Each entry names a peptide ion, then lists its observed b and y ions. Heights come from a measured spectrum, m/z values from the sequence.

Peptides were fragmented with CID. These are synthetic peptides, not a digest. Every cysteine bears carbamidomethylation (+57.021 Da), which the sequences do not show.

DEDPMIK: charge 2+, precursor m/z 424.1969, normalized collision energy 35
[147.113, 7.2] y1
[244.649, 0.7] y4^2+
[245.077, 41.4] b2
[260.197, 3.0] y2
[302.162, 0.3] y5^2+
[360.104, 15.2] b3
[366.683, 0.9] y6^2+
[391.237, 2.4] y3
[457.157, 1.1] b4
[488.290, 30.6] y4
[588.197, 1.8] b5
[603.317, 100.0] y5
[701.281, 14.8] b6
[732.360, 0.4] y6

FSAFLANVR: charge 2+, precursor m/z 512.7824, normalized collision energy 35
[175.119, 5.5] y1
[230.137, 0.1] y4^2+
[235.108, 23.3] b2
[274.187, 9.6] y2
[286.679, 0.6] y5^2+
[306.145, 13.8] b3
[360.214, 2.2] y6^2+
[388.230, 36.4] y3
[395.732, 11.8] y7^2+
[439.248, 2.2] y8^2+
[453.213, 26.1] b4
[459.267, 100.0] y4
[566.297, 36.7] b5
[572.352, 83.3] y5
[637.334, 12.7] b6
[719.420, 60.5] y6
[751.377, 2.5] b7
[790.457, 73.0] y7
[850.446, 3.5] b8
[877.489, 9.0] y8

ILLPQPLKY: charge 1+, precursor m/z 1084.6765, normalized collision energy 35
[310.176, 2.6] y2
[340.259, 1.3] b3
[423.260, 1.3] y3
[437.312, 4.0] b4
[520.313, 57.5] y4
[565.371, 6.7] b5
[648.372, 1.0] y5
[662.424, 6.2] b6
[745.424, 100.0] y6
[775.508, 10.5] b7
[858.508, 21.4] y7
[903.603, 20.3] b8
[971.592, 2.8] y8

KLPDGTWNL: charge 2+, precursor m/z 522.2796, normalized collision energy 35
[242.186, 38.1] b2
[246.145, 18.9] y2
[256.147, 0.1] b5^2+
[339.239, 3.4] b3
[399.711, 3.4] b7^2+
[432.224, 13.5] y3
[454.266, 12.7] b4
[456.732, 71.3] b8^2+
[511.287, 3.9] b5
[533.272, 2.5] y4
[590.293, 6.2] y5
[612.335, 21.0] b6
[705.320, 6.2] y6
[798.414, 38.2] b7
[802.373, 100.0] y7
[912.457, 38.5] b8
[915.457, 0.9] y8

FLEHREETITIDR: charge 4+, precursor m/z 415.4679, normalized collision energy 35
[145.577, 0.2] y2^2+
[175.119, 7.5] y1
[202.119, 7.3] y3^2+
[228.459, 1.5] b5^3+
[252.642, 34.6] y4^2+
[261.160, 4.5] b2
[264.134, 0.8] b4^2+
[271.473, 0.7] b6^3+
[290.146, 32.0] y2
[309.184, 0.9] y5^2+
[314.487, 1.7] b7^3+
[342.185, 4.2] b5^2+
[348.170, 6.5] b8^3+
[359.708, 1.1] y6^2+
[378.203, 2.4] y9^3+
[385.865, 7.9] b9^3+
[390.202, 2.4] b3
[403.230, 56.8] y3
[406.706, 37.5] b6^2+
[424.230, 0.9] y7^2+
[457.242, 4.4] b11^3+
[466.904, 2.0] y11^3+
[471.227, 0.6] b7^2+
[504.278, 45.2] y4
[504.599, 45.2] y12^3+
[521.751, 35.8] b8^2+
[527.261, 1.5] b4
[566.801, 7.7] y9^2+
[578.293, 100.0] b9^2+
[617.362, 1.6] y5
[628.817, 35.2] b10^2+
[635.331, 0.4] y10^2+
[683.362, 1.1] b5
[685.359, 0.7] b11^2+
[718.409, 0.3] y6
[756.394, 0.2] y12^2+
[847.452, 0.1] y7
[941.448, 0.3] b7
[1155.579, 0.1] b9

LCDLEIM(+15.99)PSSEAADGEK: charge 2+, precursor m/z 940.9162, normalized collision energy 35
[274.122, 0.5] b2
[276.155, 0.9] y2
[333.177, 2.1] y3
[389.149, 6.5] b3
[448.204, 2.4] y4
[495.722, 0.1] y10^2+
[502.233, 3.5] b4
[519.241, 2.6] y5
[569.240, 0.2] y11^2+
[590.278, 5.0] y6
[625.782, 0.5] y12^2+
[631.276, 12.5] b5
[690.303, 0.1] y13^2+
[719.321, 2.4] y7
[744.360, 15.7] b6
[746.845, 0.8] y14^2+
[804.359, 0.9] y15^2+
[806.353, 4.1] y8
[884.374, 1.5] y16^2+
[891.395, 39.3] b7
[893.385, 3.9] y9
[988.448, 0.5] b8
[990.437, 100.0] y10
[1075.480, 1.6] b9
[1137.473, 52.1] y11
[1162.512, 1.0] b10
[1250.557, 25.4] y12
[1291.554, 2.5] b11
[1362.592, 3.0] b12
[1379.599, 12.5] y13
[1433.629, 2.5] b13
[1492.684, 3.1] y14
[1548.656, 4.0] b14
[1605.677, 0.2] b15
[1607.710, 4.7] y15
[1734.720, 1.8] b16
[1767.741, 0.1] y16